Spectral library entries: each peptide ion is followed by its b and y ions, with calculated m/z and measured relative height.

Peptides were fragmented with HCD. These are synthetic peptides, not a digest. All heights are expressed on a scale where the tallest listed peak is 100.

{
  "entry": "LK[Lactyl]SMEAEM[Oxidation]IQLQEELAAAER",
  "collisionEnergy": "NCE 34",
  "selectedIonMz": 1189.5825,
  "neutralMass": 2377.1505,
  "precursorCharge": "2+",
  "peak_list": [[175.119, 69, "y1"], [304.162, 20, "y2"], [314.207, 63, "b2"], [375.199, 36, "y3"], [401.239, 54, "b3"], [446.236, 44, "y4"], [517.273, 34, "y5"], [630.357, 31, "y6"], [661.323, 12, "b5"], [759.385, 35, "y13^2"], [759.400, 35, "y7"], [861.402, 8, "b7"], [888.442, 37, "y8"], [1008.438, 15, "b8"], [1016.501, 60, "y9"], [1129.585, 76, "y10"], [1257.643, 100, "y11"], [1370.727, 52, "y12"], [1517.763, 16, "y13"], [1646.805, 13, "y14"], [1717.843, 17, "y15"]]
}

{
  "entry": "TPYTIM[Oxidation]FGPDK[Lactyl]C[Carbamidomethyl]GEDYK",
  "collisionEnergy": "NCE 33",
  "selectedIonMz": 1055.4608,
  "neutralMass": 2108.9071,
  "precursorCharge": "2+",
  "peak_list": [[147.113, 32, "y1"], [199.108, 49, "b2"], [310.176, 76, "y2"], [362.171, 100, "b3"], [425.203, 25, "y3"], [463.219, 68, "b4"], [554.246, 10, "y4"], [576.303, 18, "b5"], [611.267, 49, "y5"], [620.761, 4, "y10^2"], [723.338, 13, "b6"], [870.407, 8, "b7"], [927.428, 3, "b8"], [1024.481, 3, "b9"], [1139.508, 5, "b10"], [1240.515, 68, "y10"]]
}

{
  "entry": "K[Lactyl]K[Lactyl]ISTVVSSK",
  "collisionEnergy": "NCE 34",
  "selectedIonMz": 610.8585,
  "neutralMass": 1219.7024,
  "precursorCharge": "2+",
  "peak_list": [[147.113, 27, "y1"], [234.145, 19, "y2"], [321.177, 43, "y3"], [401.239, 62, "b2"], [420.245, 23, "y4"], [510.800, 1, "y9^2"], [514.324, 23, "b3"], [519.314, 8, "y5"], [601.356, 4, "b4"], [620.361, 9, "y6"], [702.403, 3, "b5"], [707.393, 54, "y7"], [801.472, 3, "b6"], [820.477, 100, "y8"], [900.540, 2, "b7"], [1020.594, 26, "y9"], [1074.604, 7, "b9"]]
}

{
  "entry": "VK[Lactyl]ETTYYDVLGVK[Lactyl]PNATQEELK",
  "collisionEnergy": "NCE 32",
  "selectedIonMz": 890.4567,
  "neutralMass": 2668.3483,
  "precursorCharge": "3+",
  "peak_list": [[147.113, 20, "y1"], [260.197, 4, "y2"], [300.192, 25, "b2"], [374.198, 2, "y6^2"], [389.239, 6, "y3"], [409.716, 3, "y7^2"], [429.234, 13, "b3"], [479.232, 8, "b7^2"], [515.264, 28, "y9^2"], [518.282, 2, "y4"], [530.282, 2, "b4"], [536.745, 3, "b8^2"], [586.280, 5, "b9^2"], [615.322, 9, "y10^2"], [631.330, 4, "b5"], [646.341, 7, "y5"], [671.332, 8, "b11^2"], [720.866, 2, "b12^2"], [747.388, 5, "y6"], [749.909, 7, "y13^2"], [794.393, 14, "b6"], [818.425, 12, "y7"], [932.468, 8, "y8"], [938.489, 1, "y16^2"], [957.456, 2, "b7"], [1012.515, 6, "b17^2"], [1029.521, 100, "y9"], [1072.483, 25, "b8"], [1076.544, 2, "b18^2"], [1121.068, 3, "y19^2"], [1171.552, 1, "b9"], [1229.637, 10, "y10"], [1284.636, 1, "b10"], [1328.706, 5, "y11"], [1385.727, 8, "y12"], [1440.726, 3, "b12"], [1498.811, 1, "y13"]]
}

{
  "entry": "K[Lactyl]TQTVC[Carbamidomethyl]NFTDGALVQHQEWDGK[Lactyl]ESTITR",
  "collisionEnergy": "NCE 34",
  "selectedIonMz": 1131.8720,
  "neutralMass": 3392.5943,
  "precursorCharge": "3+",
  "peak_list": [[175.119, 39, "y1"], [276.167, 11, "y2"], [302.171, 41, "b2"], [430.230, 23, "b3"], [490.298, 14, "y4"], [531.277, 30, "b4"], [577.330, 31, "y5"], [706.373, 24, "y6"], [829.892, 18, "y13^2"], [943.456, 20, "y15^2"], [963.511, 100, "y8"], [1064.027, 27, "y18^2"], [1078.537, 34, "y9"], [1121.540, 17, "y19^2"], [1172.064, 13, "y20^2"], [1245.598, 11, "y21^2"], [1264.617, 44, "y10"], [1393.659, 50, "y11"], [1503.183, 12, "b25^2"], [1521.718, 27, "y12"], [1658.777, 43, "y13"], [1786.835, 26, "y14"], [1885.904, 18, "y15"]]
}

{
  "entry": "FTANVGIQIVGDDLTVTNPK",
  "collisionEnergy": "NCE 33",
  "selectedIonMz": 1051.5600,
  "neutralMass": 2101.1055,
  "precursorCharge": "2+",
  "peak_list": [[147.113, 17, "y1"], [244.166, 54, "y2"], [249.123, 34, "b2"], [358.208, 28, "y3"], [434.203, 30, "b4"], [459.256, 49, "y4"], [533.272, 37, "b5"], [558.325, 21, "y5"], [590.293, 8, "b6"], [659.372, 28, "y6"], [703.377, 9, "b7"], [772.456, 20, "y7"], [831.436, 10, "b8"], [887.483, 24, "y8"], [1002.510, 16, "y9"], [1059.532, 85, "y10"], [1158.600, 100, "y11"], [1271.684, 51, "y12"], [1399.743, 54, "y13"], [1512.827, 14, "y14"], [1569.848, 78, "y15"]]
}

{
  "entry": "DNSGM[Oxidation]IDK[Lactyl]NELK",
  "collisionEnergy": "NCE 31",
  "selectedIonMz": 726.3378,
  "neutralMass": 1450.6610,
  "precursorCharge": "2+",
  "peak_list": [[147.113, 100, "y1"], [230.077, 100, "b2"], [260.197, 48, "y2"], [317.109, 18, "b3"], [374.131, 26, "b4"], [389.239, 14, "y3"], [466.258, 4, "y7^2"], [503.282, 42, "y4"], [521.166, 8, "b5"], [568.287, 29, "y9^2"], [596.743, 3, "b10^2"], [634.250, 8, "b6"], [703.398, 41, "y5"], [749.277, 14, "b7"], [818.425, 82, "y6"], [931.509, 37, "y7"], [1078.545, 27, "y8"], [1135.566, 18, "y9"], [1222.598, 4, "y10"]]
}

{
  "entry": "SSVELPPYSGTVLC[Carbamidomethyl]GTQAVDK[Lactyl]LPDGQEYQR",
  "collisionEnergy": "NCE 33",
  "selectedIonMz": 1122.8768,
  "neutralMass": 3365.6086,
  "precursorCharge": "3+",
  "peak_list": [[175.119, 16, "y1"], [274.140, 5, "b3"], [303.178, 3, "y2"], [403.182, 19, "b4"], [466.241, 7, "y3"], [496.725, 5, "y8^2"], [516.266, 6, "b5"], [553.267, 3, "y9^2"], [595.283, 3, "y4"], [780.363, 38, "y6"], [873.435, 3, "b8"], [895.390, 8, "y7"], [960.467, 2, "b9"], [992.443, 100, "y8"], [1105.527, 18, "y9"], [1217.605, 4, "b12"], [1305.643, 13, "y10"], [1420.670, 14, "y11"], [1451.195, 7, "b27^2"], [1519.739, 7, "y12"], [1590.776, 4, "y13"], [1648.789, 4, "b16"]]
}